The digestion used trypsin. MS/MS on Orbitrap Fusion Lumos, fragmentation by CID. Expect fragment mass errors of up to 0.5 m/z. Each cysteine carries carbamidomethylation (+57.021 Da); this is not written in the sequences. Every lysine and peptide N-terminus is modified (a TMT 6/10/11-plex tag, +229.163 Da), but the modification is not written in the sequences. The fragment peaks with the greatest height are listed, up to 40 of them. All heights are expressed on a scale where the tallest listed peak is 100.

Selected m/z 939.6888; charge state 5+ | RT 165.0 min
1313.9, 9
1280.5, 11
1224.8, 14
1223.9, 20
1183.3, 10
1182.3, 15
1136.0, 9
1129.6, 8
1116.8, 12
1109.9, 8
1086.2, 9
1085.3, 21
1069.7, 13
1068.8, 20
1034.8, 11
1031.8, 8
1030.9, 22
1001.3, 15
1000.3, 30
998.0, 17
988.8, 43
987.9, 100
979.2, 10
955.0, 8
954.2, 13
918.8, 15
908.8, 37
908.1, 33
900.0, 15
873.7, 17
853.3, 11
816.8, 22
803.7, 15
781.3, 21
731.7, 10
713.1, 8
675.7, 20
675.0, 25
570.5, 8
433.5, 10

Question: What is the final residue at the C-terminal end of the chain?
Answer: Lysine, K.

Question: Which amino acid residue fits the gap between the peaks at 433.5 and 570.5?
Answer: Gap 137.0: histidine (H), residue mass 137.1.

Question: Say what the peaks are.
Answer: 433.5 (y2), 570.5 (y3), 675.0 (b9²⁺), 731.7 (b10²⁺), 781.3 (b11²⁺), 816.8 (b12²⁺), 908.1 (y20³⁺), 987.9 (b15²⁺), 1109.9 (b17²⁺), 1223.9 (b19²⁺), 1280.5 (b20²⁺)

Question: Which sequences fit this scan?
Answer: AAFNSGKVDIVAINDPFIDLHYMVYMFQYDSTHGK (0.99)

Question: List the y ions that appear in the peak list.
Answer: y2, y3 and y20.

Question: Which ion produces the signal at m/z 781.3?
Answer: Peak m/z 781.3 -> b11²⁺: the first 11 residues (AAFNSGKVDIV), charge 2+.